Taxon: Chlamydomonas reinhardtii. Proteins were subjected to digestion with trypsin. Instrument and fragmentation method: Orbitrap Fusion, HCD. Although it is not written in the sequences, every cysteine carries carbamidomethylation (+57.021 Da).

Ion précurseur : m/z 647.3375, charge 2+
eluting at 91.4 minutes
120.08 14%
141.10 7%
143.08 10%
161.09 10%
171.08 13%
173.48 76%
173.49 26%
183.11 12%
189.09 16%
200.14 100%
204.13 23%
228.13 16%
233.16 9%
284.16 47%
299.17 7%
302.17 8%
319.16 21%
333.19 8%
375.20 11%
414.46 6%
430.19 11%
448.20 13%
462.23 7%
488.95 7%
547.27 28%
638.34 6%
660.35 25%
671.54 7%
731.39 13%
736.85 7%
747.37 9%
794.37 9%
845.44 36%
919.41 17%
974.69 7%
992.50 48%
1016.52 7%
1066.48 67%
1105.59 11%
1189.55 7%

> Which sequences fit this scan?
STLFNALVEN[+0.9840]GK
Match confidence: very strong
Lower-ranked matches: none

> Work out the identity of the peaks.
992.50: y9 | 284.16: b3-18 | 845.44: y8 | 547.27: y5 | 660.35: y6 | 204.13: y2 | 319.16: y3 | 189.09: b2 | 120.08: imm. F | 171.08: b2-18 | 448.20: y4 | 731.39: y7 | 375.20: int(LFN) | 430.19: y4-18 | 1105.59: y10 | 161.09: a2 | 302.17: b3 | 299.17: int(NAL) | 638.34: p-18^2+